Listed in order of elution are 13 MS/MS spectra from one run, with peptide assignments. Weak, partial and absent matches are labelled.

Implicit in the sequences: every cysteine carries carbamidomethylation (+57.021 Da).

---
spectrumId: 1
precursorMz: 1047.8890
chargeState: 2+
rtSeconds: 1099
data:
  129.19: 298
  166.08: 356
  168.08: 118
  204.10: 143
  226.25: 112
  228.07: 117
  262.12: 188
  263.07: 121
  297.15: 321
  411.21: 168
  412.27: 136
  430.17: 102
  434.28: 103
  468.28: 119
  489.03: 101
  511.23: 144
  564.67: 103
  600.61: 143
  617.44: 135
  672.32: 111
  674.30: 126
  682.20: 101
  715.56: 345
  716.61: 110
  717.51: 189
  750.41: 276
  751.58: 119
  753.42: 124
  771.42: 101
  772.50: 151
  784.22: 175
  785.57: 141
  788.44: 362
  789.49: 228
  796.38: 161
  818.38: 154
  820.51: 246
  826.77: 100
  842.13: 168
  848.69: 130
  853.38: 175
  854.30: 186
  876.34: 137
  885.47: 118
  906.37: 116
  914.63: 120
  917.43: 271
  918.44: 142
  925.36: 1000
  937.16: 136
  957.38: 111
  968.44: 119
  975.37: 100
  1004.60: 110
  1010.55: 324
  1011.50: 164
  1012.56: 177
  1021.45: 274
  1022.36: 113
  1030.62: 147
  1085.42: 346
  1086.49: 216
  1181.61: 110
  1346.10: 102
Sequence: EDKSSDSSSSPAGGMGGM[+15.9949]GGMM[+15.9949], more likely than not, 65%; alternatively EDKSSDSSSSPAGGM[+15.9949]GGMGGMM[+15.9949], less likely, 10%; alternatively EDKSSDSSSSPAGGMGGM[+15.9949]GGM[+15.9949]M, less likely, 10%
Localization is not certain.
Protein: Chaperonin GroEL (groEL, P25750)
Assigned peaks (best match): 166.08: y1; 1085.42: y12; 1010.55: b10; 297.15: y2; 917.43: y10; 1086.49: y12 iso1; 411.21: y4; 1011.50: b10 iso1; 818.38: b8-H2O; 918.44: y10 iso1; 906.37: b9-NH3; 672.32: y7

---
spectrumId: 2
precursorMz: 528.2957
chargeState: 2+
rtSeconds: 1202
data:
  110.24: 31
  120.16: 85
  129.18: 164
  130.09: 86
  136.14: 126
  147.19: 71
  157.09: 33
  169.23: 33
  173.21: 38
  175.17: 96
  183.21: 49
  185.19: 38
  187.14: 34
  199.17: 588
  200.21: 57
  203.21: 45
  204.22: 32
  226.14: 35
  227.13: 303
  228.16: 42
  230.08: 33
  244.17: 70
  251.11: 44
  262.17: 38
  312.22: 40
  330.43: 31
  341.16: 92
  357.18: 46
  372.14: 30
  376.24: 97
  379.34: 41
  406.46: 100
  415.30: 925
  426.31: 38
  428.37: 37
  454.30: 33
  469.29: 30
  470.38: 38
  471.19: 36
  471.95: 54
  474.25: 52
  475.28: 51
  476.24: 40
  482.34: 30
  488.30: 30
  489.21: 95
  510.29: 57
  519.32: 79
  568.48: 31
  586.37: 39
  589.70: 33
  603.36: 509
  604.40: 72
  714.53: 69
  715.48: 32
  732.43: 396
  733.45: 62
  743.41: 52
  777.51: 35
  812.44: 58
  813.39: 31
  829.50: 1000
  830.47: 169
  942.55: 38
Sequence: ILPENINSR, almost certain, 99%
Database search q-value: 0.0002; Protein: Sulfate adenylyltransferase subunit 1 (cysN, P57498); Residues the ladder does not order: none
Assigned peaks: 829.50: y7; 415.30: y7^2; 199.17: a2; 603.36: y5; 732.43: y6; 227.13: b2; 830.47: y7 iso1; 406.46: y7-H2O^2; 376.24: y3; 175.17: y1; 489.21: y4; 604.40: y5 iso1; 244.17: y2-H2O; 733.45: y6 iso1; 812.44: y7-NH3; 586.37: y5-NH3; 262.17: y2; 942.55: y8; 777.51: b7-NH3; 813.39: y7-NH3 iso1

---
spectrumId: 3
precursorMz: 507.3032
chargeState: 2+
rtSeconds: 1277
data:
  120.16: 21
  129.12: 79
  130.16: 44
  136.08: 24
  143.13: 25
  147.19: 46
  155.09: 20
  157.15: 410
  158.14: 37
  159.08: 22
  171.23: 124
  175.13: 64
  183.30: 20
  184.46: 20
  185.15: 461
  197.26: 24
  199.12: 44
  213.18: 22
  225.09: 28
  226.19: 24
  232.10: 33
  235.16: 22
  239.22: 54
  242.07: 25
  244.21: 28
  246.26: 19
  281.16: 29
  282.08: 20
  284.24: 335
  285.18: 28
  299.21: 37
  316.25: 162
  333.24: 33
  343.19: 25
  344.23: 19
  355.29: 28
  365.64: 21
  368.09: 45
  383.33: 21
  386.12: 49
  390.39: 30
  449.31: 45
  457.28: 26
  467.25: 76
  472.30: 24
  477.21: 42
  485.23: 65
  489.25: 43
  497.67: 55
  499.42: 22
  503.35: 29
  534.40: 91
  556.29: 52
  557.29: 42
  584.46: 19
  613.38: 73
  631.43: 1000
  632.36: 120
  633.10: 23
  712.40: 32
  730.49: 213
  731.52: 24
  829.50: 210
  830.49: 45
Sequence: AIVVPGSGSVK, almost certain, 99%
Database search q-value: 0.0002; Protein: 3-isopropylmalate dehydratase large subunit (leuC, P56934); Residues the ladder does not order: A1-I2, G6-S7
Assigned peaks: 631.43: y7; 185.15: b2; 157.15: a2; 284.24: b3; 730.49: y8; 829.50: y9; 316.25: y3-NH3 or y7^2; 632.36: y7 iso1; 534.40: y6; 129.12: y1-H2O; 613.38: y7-H2O; 147.19: y1; 830.49: y9 iso1; 333.24: y3; 712.40: y8-H2O; 390.39: y4; 355.29: a4; 731.52: y8 iso1; 383.33: b4; 246.26: y2

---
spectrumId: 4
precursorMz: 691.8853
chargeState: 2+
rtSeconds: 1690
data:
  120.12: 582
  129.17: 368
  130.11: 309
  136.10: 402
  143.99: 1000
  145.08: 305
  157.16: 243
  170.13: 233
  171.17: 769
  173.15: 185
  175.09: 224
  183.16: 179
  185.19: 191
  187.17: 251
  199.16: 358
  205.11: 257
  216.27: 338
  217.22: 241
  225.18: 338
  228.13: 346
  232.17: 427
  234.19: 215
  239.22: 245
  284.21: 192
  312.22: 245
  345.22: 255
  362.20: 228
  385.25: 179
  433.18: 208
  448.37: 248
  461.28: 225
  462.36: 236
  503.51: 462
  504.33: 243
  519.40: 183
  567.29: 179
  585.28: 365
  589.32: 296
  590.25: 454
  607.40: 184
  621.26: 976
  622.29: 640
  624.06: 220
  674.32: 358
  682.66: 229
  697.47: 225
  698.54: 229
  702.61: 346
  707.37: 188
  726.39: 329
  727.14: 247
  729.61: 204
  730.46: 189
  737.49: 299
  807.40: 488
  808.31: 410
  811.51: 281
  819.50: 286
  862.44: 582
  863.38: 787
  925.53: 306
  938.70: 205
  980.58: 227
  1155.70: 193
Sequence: INTENLIHTISK, highly likely, 90%
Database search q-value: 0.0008; Protein: Periplasmic chaperone PpiD (ppiD, P57550); Residues the ladder does not order: I1-N2, T3-E4, T9-I10, S11-K12
Assigned peaks: 129.17: y1-H2O; 585.28: y5; 228.13: b2; 925.53: y8; 811.51: y7; 448.37: y4; 312.22: b3-NH3; 698.54: y6; 234.19: y2; 1155.70: y10; 567.29: y5-H2O

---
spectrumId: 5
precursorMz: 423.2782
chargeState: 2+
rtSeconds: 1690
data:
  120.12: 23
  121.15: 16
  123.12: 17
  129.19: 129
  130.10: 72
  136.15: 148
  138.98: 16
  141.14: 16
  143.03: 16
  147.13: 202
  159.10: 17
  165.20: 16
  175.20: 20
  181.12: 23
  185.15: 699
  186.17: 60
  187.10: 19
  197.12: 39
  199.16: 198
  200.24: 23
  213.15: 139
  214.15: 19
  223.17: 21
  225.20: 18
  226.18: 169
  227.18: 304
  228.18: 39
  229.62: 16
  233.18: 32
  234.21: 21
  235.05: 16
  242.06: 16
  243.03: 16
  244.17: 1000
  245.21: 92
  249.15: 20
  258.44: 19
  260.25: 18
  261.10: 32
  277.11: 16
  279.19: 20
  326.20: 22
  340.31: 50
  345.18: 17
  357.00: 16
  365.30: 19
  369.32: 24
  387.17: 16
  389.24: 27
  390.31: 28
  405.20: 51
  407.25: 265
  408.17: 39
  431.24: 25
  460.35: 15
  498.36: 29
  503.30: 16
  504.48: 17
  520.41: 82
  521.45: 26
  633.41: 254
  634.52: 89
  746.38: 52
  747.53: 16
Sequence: VIILYPK, almost certain, 99%
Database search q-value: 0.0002; Protein: Threonine synthase (thrC, P57289); Residues the ladder does not order: V1-I2
Assigned peaks: 244.17: y2; 185.15: a2; 227.18: y2-NH3; 407.25: y3; 633.41: y5; 147.13: y1; 226.18: y2-H2O; 136.15: immonium Y; 213.15: b2; 129.19: y1-H2O; 634.52: y5 iso1; 520.41: y4; 408.17: y3 iso1; 390.31: y3-NH3; 389.24: y3-H2O; 521.45: y4 iso1; 326.20: b3

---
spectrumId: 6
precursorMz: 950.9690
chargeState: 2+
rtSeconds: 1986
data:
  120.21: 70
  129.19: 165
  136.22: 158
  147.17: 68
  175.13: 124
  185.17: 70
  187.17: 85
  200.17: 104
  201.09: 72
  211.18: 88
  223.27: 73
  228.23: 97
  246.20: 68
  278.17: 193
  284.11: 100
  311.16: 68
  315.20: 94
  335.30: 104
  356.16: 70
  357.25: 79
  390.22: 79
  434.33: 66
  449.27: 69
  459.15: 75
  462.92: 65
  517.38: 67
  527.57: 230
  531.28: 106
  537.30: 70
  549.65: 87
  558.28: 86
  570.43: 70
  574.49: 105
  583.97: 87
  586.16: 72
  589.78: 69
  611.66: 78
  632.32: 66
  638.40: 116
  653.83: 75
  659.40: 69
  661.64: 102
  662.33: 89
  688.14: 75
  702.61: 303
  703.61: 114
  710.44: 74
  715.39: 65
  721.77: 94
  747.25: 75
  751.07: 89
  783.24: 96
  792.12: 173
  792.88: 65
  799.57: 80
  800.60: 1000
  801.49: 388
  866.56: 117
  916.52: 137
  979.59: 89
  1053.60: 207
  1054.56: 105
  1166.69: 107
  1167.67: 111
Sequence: LNSYDSNQIDITYQVK, almost certain, 99%
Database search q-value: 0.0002; Protein: Outer membrane protein assembly factor BamA (bamA, P57331); Residues the ladder does not order: L1-N2, Y4-S6, N7-Q8, D10-I11, Y13-Q14
Assigned peaks: 129.19: y1-H2O; 136.22: immonium Y; 866.56: y7; 638.40: y5; 200.17: a2; 228.23: b2; 315.20: b3; 979.59: y8; 662.33: b6-H2O; 211.18: b2-NH3; 357.25: y3-NH3; 611.66: y10^2; 537.30: y4; 356.16: y3-H2O; 147.17: y1; 246.20: y2

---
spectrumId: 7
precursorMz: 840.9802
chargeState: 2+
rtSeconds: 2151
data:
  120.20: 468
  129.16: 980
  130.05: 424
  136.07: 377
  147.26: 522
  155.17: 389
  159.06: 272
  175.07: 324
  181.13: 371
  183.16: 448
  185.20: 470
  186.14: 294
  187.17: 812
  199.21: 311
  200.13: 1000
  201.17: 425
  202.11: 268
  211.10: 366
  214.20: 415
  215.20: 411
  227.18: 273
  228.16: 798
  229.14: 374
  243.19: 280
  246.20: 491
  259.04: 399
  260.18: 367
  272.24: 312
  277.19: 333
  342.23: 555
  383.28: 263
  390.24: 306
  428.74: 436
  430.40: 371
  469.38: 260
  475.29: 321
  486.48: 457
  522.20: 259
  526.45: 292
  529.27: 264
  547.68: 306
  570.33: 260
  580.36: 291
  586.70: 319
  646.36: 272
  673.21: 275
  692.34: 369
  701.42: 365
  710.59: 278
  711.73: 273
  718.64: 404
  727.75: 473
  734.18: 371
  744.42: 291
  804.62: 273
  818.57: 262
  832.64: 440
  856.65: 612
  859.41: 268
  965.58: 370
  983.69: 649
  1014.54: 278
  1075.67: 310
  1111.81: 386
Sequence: NINVEKGPDLELLVK, highly likely, 90%
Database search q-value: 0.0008; Protein: Glutamate--tRNA ligase (gltX, P57173); Residues the ladder does not order: N1-I2, V4-E5, G7-L13
Assigned peaks: 200.13: a2; 129.16: y1-H2O; 228.16: b2; 983.69: y9; 342.23: b3; 147.26: y1; 246.20: y2; 727.75: y13^2; 1111.81: y10; 570.33: b5

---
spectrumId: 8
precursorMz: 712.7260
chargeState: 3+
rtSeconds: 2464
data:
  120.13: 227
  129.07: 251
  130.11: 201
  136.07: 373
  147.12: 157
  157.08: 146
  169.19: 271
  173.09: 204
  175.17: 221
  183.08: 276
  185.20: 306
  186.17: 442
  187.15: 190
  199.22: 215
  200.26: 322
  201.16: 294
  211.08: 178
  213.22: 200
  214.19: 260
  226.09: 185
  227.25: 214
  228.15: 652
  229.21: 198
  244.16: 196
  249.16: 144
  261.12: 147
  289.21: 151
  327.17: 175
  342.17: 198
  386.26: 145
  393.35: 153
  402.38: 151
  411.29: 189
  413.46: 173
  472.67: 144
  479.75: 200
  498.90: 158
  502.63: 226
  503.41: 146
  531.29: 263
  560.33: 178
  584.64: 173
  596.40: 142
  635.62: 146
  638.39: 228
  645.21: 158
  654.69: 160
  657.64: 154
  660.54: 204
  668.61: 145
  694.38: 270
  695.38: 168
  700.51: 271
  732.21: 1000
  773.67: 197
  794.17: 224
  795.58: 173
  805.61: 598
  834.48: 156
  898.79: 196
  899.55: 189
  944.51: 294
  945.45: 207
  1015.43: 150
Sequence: LNLSVFPGAQGGPLM[+15.9949]HVIAAK, more likely than not, 80%; alternatively INLSVFPGAQGGPLM[+15.9949]HVIAAK, less likely, 20%
Leucine and isoleucine cannot be told apart here.
Assigned peaks (best match): 732.21: y15^2; 228.15: b2; 805.61: y16^2; 200.26: a2 or y2-H2O; 129.07: y1-H2O; 638.39: y6; 120.13: immonium F; 898.79: y18^2 or y8; 411.29: b4-NH3; 211.08: b2-NH3; 147.12: y1; 393.35: y7^2; 289.21: y3; 402.38: y4

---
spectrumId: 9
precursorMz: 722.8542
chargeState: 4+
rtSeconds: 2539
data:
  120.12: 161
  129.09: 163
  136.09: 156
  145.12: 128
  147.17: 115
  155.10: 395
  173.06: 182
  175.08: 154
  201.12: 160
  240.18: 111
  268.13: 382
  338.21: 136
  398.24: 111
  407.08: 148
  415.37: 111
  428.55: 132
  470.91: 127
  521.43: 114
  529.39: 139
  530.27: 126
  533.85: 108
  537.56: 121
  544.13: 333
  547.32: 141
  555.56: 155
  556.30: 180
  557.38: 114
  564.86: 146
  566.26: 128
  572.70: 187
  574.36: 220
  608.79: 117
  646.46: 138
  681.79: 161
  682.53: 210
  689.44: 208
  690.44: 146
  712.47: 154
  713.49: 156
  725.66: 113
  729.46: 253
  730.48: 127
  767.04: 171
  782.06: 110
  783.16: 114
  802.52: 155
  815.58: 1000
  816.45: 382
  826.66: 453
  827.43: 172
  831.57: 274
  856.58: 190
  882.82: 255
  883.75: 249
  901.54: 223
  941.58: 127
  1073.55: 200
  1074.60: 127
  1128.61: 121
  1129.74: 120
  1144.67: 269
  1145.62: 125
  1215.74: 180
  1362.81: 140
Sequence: QEHGNYTQTSIPGIFAAGDVIDHVYR, almost certain, 99%
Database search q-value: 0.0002; Protein: Thioredoxin reductase (trxB, P57399); Residues the ladder does not order: Q1-N5, Y6-I11, G13-I14, G18-D19, H23-V24
Assigned peaks: 815.58: y15^2; 544.13: y15^3; 1144.67: y10; 729.46: b6 or y13-H2O^2; 901.54: y7; 574.36: y4; 689.44: y5; 1073.55: y9; 1215.74: y11; 767.04: y14^2; 120.12: immonium F; 136.09: immonium Y; 802.52: y6; 175.08: y1; 1362.81: y12; 338.21: y2; 566.26: b5; 1074.60: y9 iso1; 1145.62: y10 iso1; 537.56: y9^2; 1128.61: b10-H2O; 240.18: b2-H2O

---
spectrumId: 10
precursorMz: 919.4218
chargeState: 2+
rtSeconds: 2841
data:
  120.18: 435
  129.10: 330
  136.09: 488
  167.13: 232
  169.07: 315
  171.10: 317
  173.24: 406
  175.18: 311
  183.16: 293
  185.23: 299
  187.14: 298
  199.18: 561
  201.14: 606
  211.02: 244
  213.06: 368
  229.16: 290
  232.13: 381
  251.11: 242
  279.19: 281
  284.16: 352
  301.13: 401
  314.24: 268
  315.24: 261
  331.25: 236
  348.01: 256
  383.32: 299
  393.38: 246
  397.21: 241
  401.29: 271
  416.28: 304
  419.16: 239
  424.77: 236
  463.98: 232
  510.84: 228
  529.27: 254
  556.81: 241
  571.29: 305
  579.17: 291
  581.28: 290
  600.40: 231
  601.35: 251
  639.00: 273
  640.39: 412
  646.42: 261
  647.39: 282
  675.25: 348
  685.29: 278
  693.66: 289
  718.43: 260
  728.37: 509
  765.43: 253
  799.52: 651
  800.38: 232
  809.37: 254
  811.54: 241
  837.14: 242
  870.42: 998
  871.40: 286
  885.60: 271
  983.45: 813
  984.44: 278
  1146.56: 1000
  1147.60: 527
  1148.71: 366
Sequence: YDANDIYIAAFYGEGR, almost certain, 99%
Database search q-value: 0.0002; Protein: Porin-like protein BU359 (BU359, P57440); Residues the ladder does not order: Y1-D2, A3-D5, Y12-E14
Assigned peaks: 1146.56: y10; 870.42: y8; 983.45: y9; 799.52: y7; 1147.60: y10 iso1; 728.37: y6; 120.18: immonium F; 232.13: y2; 675.25: b6-NH3; 175.18: y1; 579.17: b5; 581.28: y5; 871.40: y8 iso1; 279.19: b2; 984.44: y9 iso1; 401.29: y4-NH3; 251.11: a2; 800.38: y7 iso1

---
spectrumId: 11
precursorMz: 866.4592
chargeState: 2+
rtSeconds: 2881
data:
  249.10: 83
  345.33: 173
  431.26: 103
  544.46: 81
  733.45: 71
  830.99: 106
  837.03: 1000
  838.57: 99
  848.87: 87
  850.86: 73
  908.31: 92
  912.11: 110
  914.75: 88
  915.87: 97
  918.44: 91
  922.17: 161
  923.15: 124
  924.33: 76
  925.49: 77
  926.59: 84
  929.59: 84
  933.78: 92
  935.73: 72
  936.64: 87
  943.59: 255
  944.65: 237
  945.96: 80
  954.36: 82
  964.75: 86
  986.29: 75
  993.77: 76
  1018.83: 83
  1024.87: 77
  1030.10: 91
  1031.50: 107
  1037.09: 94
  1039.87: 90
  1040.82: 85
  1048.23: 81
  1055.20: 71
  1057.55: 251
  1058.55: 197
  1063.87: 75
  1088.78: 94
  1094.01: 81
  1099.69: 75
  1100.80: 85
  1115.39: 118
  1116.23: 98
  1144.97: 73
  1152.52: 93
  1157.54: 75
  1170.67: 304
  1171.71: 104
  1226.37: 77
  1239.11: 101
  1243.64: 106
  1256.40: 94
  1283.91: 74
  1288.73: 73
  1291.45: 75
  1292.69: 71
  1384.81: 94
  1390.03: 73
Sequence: M[+15.9949]TVTLINPIAMADGLR, almost certain, 99%
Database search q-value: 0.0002; Protein: Elongation factor Tu (tuf, O31297); Residues the ladder does not order: M1-T2, P8-I9, A10-D13, G14-R16
Assigned peaks: 1170.67: y11; 943.59: y9; 1057.55: y10; 1058.55: y10 iso1; 345.33: y3; 1171.71: y11 iso1; 431.26: b4-H2O; 1384.81: y13; 249.10: b2; 544.46: b5-H2O; 925.49: y9-H2O; 1283.91: y12; 733.45: y7

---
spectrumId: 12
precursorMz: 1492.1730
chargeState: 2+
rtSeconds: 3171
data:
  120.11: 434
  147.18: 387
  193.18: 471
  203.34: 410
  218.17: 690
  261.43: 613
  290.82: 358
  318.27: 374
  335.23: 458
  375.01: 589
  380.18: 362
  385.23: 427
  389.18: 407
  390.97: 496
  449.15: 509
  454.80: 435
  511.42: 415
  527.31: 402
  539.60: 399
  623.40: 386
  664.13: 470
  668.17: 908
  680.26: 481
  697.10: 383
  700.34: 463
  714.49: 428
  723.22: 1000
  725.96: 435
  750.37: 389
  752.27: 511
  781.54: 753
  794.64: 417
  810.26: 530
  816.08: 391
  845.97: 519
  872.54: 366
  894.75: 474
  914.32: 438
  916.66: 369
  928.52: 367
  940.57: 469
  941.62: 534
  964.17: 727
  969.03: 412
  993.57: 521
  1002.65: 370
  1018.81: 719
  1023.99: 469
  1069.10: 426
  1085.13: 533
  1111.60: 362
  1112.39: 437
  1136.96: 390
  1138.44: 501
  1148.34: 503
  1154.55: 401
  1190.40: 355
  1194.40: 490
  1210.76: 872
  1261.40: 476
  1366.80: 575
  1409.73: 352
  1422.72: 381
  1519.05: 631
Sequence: GIM[+15.9949]GYTEDEVVSTDFNGEELTSIFDAK, highly likely, 90%
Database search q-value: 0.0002; Protein: Glyceraldehyde-3-phosphate dehydrogenase (gapA, P57384); Residues the ladder does not order: G1-M3, G4-V10, S12-E19, S22-D25
Assigned peaks: 1210.76: b11; 781.54: y7; 218.17: y2; 680.26: y6; 894.75: y8; 120.11: immonium F; 750.37: b7-H2O; 147.18: y1; 318.27: b3; 1111.60: b10

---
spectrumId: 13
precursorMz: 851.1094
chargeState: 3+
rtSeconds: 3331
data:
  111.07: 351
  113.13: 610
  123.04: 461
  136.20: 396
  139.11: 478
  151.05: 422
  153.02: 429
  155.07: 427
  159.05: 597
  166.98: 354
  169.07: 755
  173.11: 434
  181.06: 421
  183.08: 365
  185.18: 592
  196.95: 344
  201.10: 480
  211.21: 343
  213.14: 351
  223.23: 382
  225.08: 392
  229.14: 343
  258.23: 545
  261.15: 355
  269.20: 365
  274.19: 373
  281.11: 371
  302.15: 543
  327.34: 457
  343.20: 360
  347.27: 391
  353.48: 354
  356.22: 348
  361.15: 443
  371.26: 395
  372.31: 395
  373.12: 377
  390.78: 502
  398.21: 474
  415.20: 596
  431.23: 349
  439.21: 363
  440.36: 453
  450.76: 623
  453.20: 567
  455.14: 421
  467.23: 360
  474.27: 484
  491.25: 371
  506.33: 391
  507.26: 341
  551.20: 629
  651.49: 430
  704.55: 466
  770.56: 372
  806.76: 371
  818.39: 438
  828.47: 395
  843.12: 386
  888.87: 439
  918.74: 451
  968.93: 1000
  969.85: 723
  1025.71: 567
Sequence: ISDWITSILNNVDDHNNVLQIK, highly likely, 90%
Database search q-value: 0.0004; Protein: Serine hydroxymethyltransferase (glyA, P57376); Residues the ladder does not order: I1-S2, D3-W4, S7-I8, L9-H15, N16-K22
Assigned peaks: 968.93: y17^2; 159.05: immonium W; 1025.71: y18^2; 201.10: b2; 918.74: y16^2; 818.39: y14^2; 173.11: a2; 828.47: y7

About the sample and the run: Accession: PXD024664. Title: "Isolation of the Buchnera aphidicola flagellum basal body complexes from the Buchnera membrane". Organism: Buchnera aphidicola str. APS (Acyrthosiphon pisum). Sample details: strain: APS (symbiont of Acyrthosiphon pisum); material: Buchnera cells isolated from pea aphids; host: Acyrthosiphon pisum line LSR1, 4th instar. Digestion of the proteins employed trypsin. Instrument of acquisition: Orbitrap Fusion. The fragment scans are low resolution (about ±0.5 m/z).